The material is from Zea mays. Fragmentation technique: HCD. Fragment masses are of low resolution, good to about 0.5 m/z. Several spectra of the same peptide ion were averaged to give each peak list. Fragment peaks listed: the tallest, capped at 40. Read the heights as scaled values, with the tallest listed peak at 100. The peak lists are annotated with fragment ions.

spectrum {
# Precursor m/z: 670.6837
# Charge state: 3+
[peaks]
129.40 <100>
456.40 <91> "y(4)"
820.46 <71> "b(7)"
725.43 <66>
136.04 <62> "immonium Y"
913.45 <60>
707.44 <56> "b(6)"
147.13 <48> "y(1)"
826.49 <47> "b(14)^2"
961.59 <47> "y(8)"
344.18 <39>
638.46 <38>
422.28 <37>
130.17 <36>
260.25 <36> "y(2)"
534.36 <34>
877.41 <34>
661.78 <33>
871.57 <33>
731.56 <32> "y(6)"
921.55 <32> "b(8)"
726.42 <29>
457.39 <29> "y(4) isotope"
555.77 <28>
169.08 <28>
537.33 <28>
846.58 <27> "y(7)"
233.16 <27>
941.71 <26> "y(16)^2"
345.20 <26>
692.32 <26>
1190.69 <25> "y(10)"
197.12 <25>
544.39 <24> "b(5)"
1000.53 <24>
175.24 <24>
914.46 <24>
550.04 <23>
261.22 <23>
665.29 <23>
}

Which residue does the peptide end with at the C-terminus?
The residue is lysine (K).

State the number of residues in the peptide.
Its length is 17 residues.

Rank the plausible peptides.
KPGC(cam)TYLTQDDFKPVLK, 99%